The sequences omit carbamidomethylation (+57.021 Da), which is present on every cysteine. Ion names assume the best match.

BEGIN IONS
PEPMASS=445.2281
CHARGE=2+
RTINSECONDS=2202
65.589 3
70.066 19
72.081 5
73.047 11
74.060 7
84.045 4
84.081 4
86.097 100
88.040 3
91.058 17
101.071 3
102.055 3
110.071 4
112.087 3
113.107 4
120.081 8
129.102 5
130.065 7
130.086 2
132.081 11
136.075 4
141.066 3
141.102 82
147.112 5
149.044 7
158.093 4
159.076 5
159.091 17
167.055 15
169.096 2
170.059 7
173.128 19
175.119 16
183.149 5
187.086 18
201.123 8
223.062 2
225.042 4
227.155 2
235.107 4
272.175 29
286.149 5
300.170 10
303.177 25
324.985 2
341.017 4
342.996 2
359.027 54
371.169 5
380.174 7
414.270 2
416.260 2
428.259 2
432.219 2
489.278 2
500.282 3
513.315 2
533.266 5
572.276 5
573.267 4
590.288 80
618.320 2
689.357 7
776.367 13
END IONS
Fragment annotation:
m/z 175.119: y1+ +R
m/z 303.177: y2+ +Q
m/z 432.219: y3+ +E
m/z 533.266: y4+ +T
m/z 590.288: y5+ +G
m/z 776.367: y6+ +W
m/z 300.170: b2+ +LW
m/z 158.093: y1-NH3+
m/z 286.149: y2-NH3+
m/z 572.276: y5-H2O+
m/z 573.267: y5-NH3+
m/z 380.174: y6-NH3++
m/z 272.175: a2+
m/z 141.066: GT-H2O internal
m/z 159.076: GT internal
m/z 74.060: T immonium
m/z 84.045: E-H2O immonium
m/z 86.097: L/I immonium
m/z 101.071: Q immonium
m/z 102.055: E immonium
m/z 112.087: R-NH3 immonium
m/z 159.091: W immonium
Assignment: LWGTEQR (prob. 99%)
Chemical formula: C39H60N12O12 | Calculated monoisotopic mass: 888.4454 Da | Precursor mass error: -4.2 ppm | Matched intensity: 48% | Bonds covered: 6 of 6 | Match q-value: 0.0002 | Protein: Aldehyde reductase YPR1 (YPR1, Q12458) | Residues: 82-88 | Species: Saccharomyces cerevisiae | Precursor neutral mass: 888.442 Da | Order taken from the database: none

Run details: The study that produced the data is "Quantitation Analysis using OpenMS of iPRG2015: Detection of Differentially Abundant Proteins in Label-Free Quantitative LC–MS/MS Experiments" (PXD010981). Species of origin: Saccharomyces cerevisiae. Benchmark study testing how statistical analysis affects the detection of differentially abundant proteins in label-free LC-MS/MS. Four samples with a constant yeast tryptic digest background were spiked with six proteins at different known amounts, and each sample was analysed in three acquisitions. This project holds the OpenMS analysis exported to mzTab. Sample details: strain: S288c (ATCC 204508); material: tryptic digest of whole cells with spiked-in protein digests; spike-in mixture: sample 1. The peptides come from proteins digested with trypsin. Measured on Q Exactive (HCD).